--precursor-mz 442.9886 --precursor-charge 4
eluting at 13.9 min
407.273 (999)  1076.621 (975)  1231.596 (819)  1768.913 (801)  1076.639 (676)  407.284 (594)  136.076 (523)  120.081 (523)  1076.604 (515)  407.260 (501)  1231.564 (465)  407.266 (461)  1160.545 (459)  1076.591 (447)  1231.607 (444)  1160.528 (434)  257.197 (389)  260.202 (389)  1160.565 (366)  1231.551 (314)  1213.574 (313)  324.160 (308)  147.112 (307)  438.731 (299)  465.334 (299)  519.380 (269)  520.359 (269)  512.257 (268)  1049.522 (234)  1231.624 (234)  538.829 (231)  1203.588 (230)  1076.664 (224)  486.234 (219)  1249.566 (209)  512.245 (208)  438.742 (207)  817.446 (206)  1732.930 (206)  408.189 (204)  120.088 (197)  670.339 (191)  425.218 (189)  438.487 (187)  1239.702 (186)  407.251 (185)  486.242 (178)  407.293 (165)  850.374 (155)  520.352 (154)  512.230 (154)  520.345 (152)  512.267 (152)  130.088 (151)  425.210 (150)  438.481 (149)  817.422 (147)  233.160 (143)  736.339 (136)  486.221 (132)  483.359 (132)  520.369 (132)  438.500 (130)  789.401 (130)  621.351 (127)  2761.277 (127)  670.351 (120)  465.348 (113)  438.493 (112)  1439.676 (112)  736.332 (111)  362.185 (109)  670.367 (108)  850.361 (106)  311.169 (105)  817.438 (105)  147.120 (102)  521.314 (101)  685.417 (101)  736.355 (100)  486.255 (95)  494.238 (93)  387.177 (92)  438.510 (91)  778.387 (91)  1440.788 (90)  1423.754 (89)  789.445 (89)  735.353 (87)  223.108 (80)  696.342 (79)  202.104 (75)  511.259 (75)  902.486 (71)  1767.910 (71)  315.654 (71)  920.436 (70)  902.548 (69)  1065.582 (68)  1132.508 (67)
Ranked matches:
* EAKNSYVRDDAIFIK (prob. 99%)
Modified residues: none | Error: +5.5 ppm | Explained intensity: 29% | Bond coverage: 7 of 14 | Protein: TNF receptor-associated factor 2 (TRAF2, Q12933) | Location: 479-493 | Precursor neutral mass: 1767.925 Da | Stretches of unproven order: E1-K3, N4-S5, V7-A11
Annotation:
1768.913: parent
136.076: imm. Y
120.081: imm. F
1076.604: y9
1231.564: b11-H2O
407.266: y3
1160.528: b10-H2O
260.202: y2
147.112: y1
438.731: parent-NH3 4+
538.829: y9 2+
486.234: int(VRDD)
1249.566: b11
512.245: b5-H2O
425.218: b4-H2O
1239.702: y10
520.352: y4
130.088: y1-NH3
438.481: parent-H2O 4+
311.169: b3-H2O
1440.788: y12
1423.754: y12-NH3

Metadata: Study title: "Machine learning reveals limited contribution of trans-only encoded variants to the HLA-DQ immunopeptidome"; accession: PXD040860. Derived from Homo sapiens. Experimental condition: run type: fraction series; strain: IHW09063; material: HLA-homozygous B lymphoblastoid cells; medium: RPMI with 15% fetal bovine serum and sodium pyruvate; extract: HLA-DQ-bound peptides (SPVL3 antibody affinity eluate); fraction: RP-HPLC fraction 20. Undigested sample; no protease applied. Data were collected on TripleTOF 5600.